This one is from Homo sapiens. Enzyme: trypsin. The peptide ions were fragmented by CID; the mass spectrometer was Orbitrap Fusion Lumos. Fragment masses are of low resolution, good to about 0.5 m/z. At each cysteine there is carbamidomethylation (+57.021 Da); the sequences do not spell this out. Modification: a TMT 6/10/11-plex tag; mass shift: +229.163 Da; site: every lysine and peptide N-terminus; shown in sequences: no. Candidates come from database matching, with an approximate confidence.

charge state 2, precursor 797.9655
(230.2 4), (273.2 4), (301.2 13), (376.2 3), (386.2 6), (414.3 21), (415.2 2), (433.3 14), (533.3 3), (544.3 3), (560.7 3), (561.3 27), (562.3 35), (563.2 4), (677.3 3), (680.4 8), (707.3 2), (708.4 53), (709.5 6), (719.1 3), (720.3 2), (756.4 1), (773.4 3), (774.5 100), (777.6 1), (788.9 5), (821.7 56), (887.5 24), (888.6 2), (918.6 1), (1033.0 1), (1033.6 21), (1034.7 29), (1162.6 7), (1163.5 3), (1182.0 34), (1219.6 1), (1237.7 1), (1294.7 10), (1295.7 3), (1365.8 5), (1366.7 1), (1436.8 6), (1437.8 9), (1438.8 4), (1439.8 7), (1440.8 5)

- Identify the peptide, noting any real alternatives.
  {"AIFFLPDEGK": 0.99}

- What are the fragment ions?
  376.2 (y1) | 433.3 (y2) | 562.3 (y3) | 677.3 (y4) | 774.5 (y5) | 887.5 (y6) | 1034.7 (y7) | 1294.7 (y9) | 301.2 (b1) | 414.3 (b2) | 561.3 (b3) | 708.4 (b4) | 821.7 (b5) | 918.6 (b6) | 1033.6 (b7) | 1162.6 (b8) | 1219.6 (b9) | 756.4 (y5-H2O) | 273.2 (a1) | 386.2 (a2) | 533.3 (a3) | 680.4 (a4) | 788.9 (p-H2O++) | 563.2 (y3 isotope) | 709.5 (b4 isotope) | 888.6 (y6 isotope) | 1163.5 (b8 isotope) | 1295.7 (y9 isotope)

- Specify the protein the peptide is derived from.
  Alpha-1-antitrypsin (SERPINA1, P01009), residues 274 to 283.

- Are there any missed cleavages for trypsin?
  No missed sites.

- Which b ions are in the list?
  b1, b2, b3, b4, b5, b6, b7, b8 and b9.

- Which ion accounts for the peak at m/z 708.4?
  The identity of the m/z 708.4 peak is b4: the first 4 residues (AIFF), charge 1+.